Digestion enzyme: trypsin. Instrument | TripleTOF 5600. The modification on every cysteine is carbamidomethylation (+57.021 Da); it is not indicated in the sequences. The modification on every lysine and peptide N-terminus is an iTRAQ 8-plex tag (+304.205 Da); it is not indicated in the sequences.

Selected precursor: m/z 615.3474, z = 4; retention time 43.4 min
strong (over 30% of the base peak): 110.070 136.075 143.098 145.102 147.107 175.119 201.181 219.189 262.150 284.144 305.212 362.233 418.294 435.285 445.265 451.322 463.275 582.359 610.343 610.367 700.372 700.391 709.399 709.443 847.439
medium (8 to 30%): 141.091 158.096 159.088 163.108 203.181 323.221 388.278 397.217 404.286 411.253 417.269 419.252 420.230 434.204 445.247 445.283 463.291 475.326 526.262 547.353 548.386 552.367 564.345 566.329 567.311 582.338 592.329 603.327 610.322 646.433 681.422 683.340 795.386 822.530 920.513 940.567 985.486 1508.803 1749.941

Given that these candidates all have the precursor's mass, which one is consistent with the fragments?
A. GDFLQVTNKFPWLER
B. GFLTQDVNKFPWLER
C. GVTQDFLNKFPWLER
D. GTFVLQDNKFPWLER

D (GTFVLQDNKFPWLER). Count of matched b and y ions: 5 for A, 5 for B, 5 for C and 9 for D.

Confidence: 99%
What each peak is:
175.119	y(1)
603.327	y(4)
700.372	y(5)
847.439	y(6)
1508.803	y(9)
1749.941	y(11)
362.233	b(1)
463.275	b(2)
610.343	b(3)
709.399	b(4)
683.340	y(5)-17
445.265	b(2)-18
592.329	b(3)-18
435.285	a(2)
582.359	a(3)
681.422	a(4)
397.217	int. PWL
526.262	int. PWLE
159.088	immonium W
305.212	tag ion